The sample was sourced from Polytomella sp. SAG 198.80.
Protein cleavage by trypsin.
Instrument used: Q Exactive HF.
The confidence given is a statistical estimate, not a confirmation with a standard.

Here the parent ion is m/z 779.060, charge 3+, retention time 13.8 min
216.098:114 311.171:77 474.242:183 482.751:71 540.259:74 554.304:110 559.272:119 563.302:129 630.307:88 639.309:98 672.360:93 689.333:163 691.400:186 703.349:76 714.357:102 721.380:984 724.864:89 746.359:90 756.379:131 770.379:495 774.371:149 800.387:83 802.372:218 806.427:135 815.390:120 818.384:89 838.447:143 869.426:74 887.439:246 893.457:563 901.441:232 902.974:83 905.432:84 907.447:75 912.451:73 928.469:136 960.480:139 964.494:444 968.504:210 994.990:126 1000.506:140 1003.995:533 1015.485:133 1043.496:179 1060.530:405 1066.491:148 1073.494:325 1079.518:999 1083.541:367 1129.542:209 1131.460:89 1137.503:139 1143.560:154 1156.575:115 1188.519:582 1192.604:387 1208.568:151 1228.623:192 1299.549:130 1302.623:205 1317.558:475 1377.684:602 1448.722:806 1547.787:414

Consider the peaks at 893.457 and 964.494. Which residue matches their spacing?
Gap: 71.037 | Match: alanine (A) | Residue mass: 71.037

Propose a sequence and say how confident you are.
NTLSDEKVAGQIDASDKSTIDK
ID confidence: 0.99
Other candidates: none close

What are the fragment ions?
b2 216.098 | b3-H2O 311.171 | y9-NH3++ 474.242 | y9++ 482.751 | y10++ 540.259 | y5 563.302 | y6 691.400 | y14++ 724.864 | y7 806.427 | y16++ 838.447 | b8-H2O 869.426 | b8 887.439 | y8 893.457 | y17++ 902.974 | y18++ 960.480 | y9 964.494 | y19-H2O++ 994.990 | y19++ 1003.995 | y20++ 1060.530 | y10 1079.518 | b11 1143.560 | y11 1192.604 | y13 1377.684 | y14 1448.722 | y15 1547.787

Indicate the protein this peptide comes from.
Heat shock protein 70 (PPAR00522_LOCUS20718, A0A7S0YS78, Polytomella parva), residues 557 to 578; the same sequence is also encoded elsewhere (other genes: 1).

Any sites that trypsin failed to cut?
Cleavage did not occur after K7 and K17; the total is 2.